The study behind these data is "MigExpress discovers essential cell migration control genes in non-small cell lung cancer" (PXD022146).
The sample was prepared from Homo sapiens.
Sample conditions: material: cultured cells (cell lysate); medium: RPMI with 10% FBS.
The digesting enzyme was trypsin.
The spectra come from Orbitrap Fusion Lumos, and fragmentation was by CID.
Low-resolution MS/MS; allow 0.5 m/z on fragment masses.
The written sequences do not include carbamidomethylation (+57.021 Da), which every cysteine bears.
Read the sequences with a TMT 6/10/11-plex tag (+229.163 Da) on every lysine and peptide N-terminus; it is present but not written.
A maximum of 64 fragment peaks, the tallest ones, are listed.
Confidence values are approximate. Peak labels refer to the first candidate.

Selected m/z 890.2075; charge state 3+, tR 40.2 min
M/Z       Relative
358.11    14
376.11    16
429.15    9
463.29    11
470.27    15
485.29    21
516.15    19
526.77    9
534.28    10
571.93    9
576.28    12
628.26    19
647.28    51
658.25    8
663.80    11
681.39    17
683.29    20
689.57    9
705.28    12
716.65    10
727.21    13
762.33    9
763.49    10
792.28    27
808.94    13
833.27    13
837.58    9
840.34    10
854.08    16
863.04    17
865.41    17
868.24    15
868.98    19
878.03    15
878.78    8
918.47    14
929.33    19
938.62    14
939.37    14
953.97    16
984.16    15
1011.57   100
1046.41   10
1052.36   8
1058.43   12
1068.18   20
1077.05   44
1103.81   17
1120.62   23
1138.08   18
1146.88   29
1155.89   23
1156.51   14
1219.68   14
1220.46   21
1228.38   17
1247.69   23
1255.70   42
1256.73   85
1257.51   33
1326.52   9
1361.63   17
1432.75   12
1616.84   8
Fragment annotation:
b16++: 1011.57
y4: 647.28
y17++: 1077.05
y18++: 1120.62
b12++: 683.29
b17++ or y17-H2O++: 1068.18
b19-H2O++: 1138.08
b18++: 1103.81
y9: 1361.63
y9++: 681.39
y13++: 865.41
y1: 376.11
b15++: 953.97
b7: 939.37
b14++: 918.47
b1: 358.11
y19++: 1156.51
y12++: 808.94
b5: 727.21
y6: 833.27
y10: 1432.75
y2: 463.29
y3: 534.28
b6: 840.34
y5: 762.33
b2: 429.15
y12: 1616.84
b8: 1052.36
Best candidate: QASPNIVIALAGNKADLASK
Chance of being right: 0.99
Also possible: none
Formula: C110[13C]12H209N28[15N]3O34; Calculated mass: 2667.5892 Da; Mass error: +4.3 ppm; Matched intensity: 45%; Protein match: Ras-related protein Rab-5C (RAB5C, P51148); Residues: 122-141; Protein's organism: Homo sapiens; Measured neutral mass: 2667.601 Da